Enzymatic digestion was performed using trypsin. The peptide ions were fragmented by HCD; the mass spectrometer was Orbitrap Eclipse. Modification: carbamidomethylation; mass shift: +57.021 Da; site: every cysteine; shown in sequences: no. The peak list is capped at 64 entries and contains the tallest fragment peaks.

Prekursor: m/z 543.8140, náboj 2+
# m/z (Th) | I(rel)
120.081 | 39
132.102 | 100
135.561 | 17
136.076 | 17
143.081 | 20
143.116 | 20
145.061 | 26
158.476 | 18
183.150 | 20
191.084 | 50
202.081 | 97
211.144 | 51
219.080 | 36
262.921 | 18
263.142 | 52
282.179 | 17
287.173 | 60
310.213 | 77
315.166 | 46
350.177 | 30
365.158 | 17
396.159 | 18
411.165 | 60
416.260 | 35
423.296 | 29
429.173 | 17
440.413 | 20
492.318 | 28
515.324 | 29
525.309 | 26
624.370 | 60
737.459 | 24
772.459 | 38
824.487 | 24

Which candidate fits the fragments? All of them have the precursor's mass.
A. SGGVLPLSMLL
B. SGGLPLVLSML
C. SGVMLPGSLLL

B
Compare the matched b and y ions: 4 for A, 11 for B and 2 for C.

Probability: 0.99
Explained peaks:
132.102  y1
145.061  b2
183.150  int(LP-CO)
191.084  int(SM-CO)
202.081  b3
211.144  int(LP)
219.080  int(SM)
263.142  y2
287.173  a4
310.213  int(PLV)
315.166  b4
350.177  y3
423.296  int(LPLV)
525.309  b6
624.370  b7
737.459  b8
772.459  y7
824.487  b9